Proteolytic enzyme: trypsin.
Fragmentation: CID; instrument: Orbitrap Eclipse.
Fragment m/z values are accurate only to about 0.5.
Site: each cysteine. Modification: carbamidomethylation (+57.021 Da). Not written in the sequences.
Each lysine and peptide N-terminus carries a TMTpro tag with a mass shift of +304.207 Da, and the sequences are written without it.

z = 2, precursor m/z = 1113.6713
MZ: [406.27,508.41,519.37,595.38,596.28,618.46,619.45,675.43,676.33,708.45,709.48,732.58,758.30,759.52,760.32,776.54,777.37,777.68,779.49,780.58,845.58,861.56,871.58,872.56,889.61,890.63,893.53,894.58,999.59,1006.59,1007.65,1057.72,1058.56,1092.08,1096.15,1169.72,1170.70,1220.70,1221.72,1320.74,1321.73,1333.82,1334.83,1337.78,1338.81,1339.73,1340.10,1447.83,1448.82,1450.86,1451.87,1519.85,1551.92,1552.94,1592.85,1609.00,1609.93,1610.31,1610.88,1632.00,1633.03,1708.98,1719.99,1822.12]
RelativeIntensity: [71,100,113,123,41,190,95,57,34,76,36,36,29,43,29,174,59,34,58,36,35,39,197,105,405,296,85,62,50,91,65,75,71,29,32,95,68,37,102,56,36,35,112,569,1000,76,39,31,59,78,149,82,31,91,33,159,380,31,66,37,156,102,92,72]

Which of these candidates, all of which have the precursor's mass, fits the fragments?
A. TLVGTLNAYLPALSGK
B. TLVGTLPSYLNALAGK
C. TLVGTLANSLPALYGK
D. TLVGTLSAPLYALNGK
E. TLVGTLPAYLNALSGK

Result: E, TLVGTLPAYLNALSGK. b and y ions matched in the spectrum: 16 for A, 11 for B, 11 for C, 11 for D and 22 for E.

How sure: 99%
Peak labels: 406.27 b1, 508.41 y2, 519.37 b2, 595.38 y3, 596.28 y3 isotope, 618.46 b3, 619.45 b3 isotope, 675.43 b4, 708.45 y4, 709.48 y4 isotope, 759.52 b5-NH3, 776.54 b5, 777.37 b5 isotope, 779.49 y5, 780.58 y5 isotope, 845.58 y14-H2O²⁺, 861.56 a6, 871.58 b6-H2O, 872.56 b6-H2O isotope, 889.61 b6, 890.63 b6 isotope, 893.53 y6, 894.58 y6 isotope, 1006.59 y7, 1007.65 y7 isotope, 1057.72 b8, 1169.72 y8, 1170.70 y8 isotope, 1220.70 b9, 1320.74 y10-NH3, 1321.73 y10-NH3 isotope, 1333.82 b10, 1337.78 y10, 1447.83 b11, 1450.86 y11, 1551.92 y12, 1609.00 y13, 1632.00 b13